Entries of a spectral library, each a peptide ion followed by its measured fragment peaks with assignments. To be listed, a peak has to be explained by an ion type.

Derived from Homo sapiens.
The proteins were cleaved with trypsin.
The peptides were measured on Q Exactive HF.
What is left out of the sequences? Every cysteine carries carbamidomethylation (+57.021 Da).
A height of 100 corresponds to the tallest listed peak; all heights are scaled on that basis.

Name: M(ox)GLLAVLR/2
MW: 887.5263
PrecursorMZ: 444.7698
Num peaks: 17
141.066 7 b2-64
175.119 27 y1
177.069 13 a2
205.064 32 b2
254.150 24 b3-64
271.177 11 y2-17
284.196 6 internal GLL
288.203 10 y2
290.154 6 a3
318.147 30 b3
387.272 19 y3
412.771 17 prec-64(2+)
436.254 10 prec-17(2+)
458.308 55 y4
571.392 100 y5
684.476 20 y6
741.497 29 y7
ID confidence: firm, 99%

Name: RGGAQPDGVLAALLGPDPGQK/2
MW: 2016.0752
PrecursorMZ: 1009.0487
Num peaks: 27
129.102 12 y1-18
130.086 5 y1-17
147.112 8 y1
258.146 5 y2-17
275.171 4 y2
283.141 9 internal PGQ
412.222 5 y4-17
429.246 100 y4
470.246 5 b5
547.291 6 b12(2+)
641.326 5 y6
682.329 22 b7
698.346 22 y7
811.440 9 y8
838.421 4 b9
924.502 5 y9
1000.530 13 prec-17(2+)
1022.548 7 b11
1093.571 9 b12
1178.661 4 a13
1206.666 14 b13
1291.743 8 a14
1319.748 22 b14
1335.758 7 y14
1376.773 14 b15
1571.809 5 b17-17
1588.846 75 b17
ID confidence: firm, 99%

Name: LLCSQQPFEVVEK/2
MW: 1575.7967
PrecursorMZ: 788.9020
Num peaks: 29
120.080 11 imm F
129.101 19 y1-18
130.086 9 y1-17
133.042 55 imm C(cam)
147.112 21 y1
199.179 56 a2
220.073 8 internal CS-28
227.174 27 b2
248.069 10 internal CS
258.144 13 y2-18
276.153 15 y2
358.116 9 internal CSQ-18
374.170 17 internal PFE
375.222 17 y3
376.125 16 internal CSQ
387.204 19 b3
473.236 22 internal PFEV
504.183 10 internal CSQQ
572.307 10 internal PFEVV
603.332 9 y5
701.343 8 internal PFEVVE
847.452 100 y7
957.496 11 y8-18
958.483 26 y8-17
975.503 15 y8
1086.541 9 y9-17
1103.563 10 y9
1190.598 34 y10
1350.629 26 y11
ID confidence: firm, 99%

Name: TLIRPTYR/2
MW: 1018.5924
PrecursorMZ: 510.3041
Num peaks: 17
112.087 12 imm R-17
136.076 23 imm Y
158.093 10 y1-17
175.119 65 y1
187.144 100 a2
215.139 41 b2
394.724 7 y6-17(2+)
403.241 6 y6(2+)
484.325 10 b4
519.258 8 y4-17
536.284 55 y4
675.357 29 y5-17
682.425 7 b6
788.442 67 y6-17
817.496 16 a7
845.488 11 b7
901.519 8 y7-17
ID confidence: firm, 99%

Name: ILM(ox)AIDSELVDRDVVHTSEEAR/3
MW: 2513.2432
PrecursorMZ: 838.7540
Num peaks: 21
110.071 17 imm H
175.119 17 y1
199.180 55 a2
227.175 30 b2
229.118 12 internal ID
246.155 18 y2
374.211 21 b3
445.250 14 b4
649.826 31 y11(2+)
692.321 13 y6
763.368 16 y20(3+)
813.412 12 y14(2+)
817.425 17 prec-64(3+)
829.385 14 y7
921.452 57 y16(2+)
970.458 14 y17-17(2+)
978.965 94 y17(2+)
1035.508 58 y18(2+)
1071.031 100 y19(2+)
1112.551 61 y20-64(2+)
1144.548 46 y20(2+)
ID confidence: firm, 99%